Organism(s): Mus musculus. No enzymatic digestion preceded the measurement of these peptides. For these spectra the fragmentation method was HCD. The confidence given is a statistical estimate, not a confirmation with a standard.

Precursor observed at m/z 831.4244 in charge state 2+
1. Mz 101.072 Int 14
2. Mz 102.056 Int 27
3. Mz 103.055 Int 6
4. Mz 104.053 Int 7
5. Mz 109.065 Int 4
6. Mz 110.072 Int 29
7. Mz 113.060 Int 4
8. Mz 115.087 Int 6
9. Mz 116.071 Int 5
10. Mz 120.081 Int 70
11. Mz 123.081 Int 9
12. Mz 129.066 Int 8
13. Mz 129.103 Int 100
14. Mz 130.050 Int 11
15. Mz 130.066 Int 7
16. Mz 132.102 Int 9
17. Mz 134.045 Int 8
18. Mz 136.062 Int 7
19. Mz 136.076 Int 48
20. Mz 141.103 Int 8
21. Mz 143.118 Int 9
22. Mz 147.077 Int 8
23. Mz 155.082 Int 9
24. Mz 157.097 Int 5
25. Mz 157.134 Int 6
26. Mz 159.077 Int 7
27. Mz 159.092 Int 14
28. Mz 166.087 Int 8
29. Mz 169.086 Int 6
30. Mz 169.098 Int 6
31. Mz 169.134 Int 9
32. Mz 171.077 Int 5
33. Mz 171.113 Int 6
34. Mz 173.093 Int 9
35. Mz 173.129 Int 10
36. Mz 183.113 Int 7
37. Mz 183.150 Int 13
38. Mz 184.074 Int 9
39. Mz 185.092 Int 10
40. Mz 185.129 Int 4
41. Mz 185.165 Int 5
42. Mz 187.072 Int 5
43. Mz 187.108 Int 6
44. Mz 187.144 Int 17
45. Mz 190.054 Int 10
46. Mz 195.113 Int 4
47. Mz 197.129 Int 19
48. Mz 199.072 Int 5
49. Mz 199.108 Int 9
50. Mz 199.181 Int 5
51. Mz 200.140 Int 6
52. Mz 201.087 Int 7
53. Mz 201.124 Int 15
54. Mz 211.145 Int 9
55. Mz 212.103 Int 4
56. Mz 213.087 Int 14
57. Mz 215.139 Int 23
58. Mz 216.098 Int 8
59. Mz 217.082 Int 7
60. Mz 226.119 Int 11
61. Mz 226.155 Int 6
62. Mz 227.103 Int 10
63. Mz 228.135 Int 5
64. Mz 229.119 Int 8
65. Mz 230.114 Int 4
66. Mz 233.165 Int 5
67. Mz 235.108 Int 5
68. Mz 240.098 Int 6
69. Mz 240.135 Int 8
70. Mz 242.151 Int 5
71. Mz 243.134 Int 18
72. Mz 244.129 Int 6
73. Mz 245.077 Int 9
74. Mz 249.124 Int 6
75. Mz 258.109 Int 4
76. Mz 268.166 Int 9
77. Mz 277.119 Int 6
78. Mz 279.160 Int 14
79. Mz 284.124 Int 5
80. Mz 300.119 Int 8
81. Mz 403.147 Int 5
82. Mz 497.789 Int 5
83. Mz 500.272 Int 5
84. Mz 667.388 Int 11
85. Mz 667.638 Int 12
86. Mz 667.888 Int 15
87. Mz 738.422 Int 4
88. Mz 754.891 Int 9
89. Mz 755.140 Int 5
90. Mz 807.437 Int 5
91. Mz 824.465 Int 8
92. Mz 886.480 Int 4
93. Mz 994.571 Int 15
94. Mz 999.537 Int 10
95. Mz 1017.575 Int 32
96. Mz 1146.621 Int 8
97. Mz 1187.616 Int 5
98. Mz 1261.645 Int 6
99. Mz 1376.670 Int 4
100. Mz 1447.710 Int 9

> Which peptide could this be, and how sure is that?
ITADDEPLGRVSFEL
How sure: secure

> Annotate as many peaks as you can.
- y1, 132.102
- y7, 807.437
- y9, 1017.575
- y10, 1146.621
- y11, 1261.645
- y12, 1376.670
- y13, 1447.710
- b2, 215.139
- y2-18, 243.134
- b2-18, 197.129
- b3-18, 268.166
- a2, 187.144
- internal-TADD, 403.147
- immonium E, 102.056
- immonium F, 120.081

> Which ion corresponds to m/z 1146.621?
You are looking at y10 at m/z 1146.621, which corresponds to the last 10 residues (EPLGRVSFEL), charge 1+.

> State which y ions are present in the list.
y1, y7, y9, y10, y11, y12 and y13.

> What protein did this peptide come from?
Peptidyl-prolyl cis-trans isomerase A (Ppia, P17742), residues 10 to 24.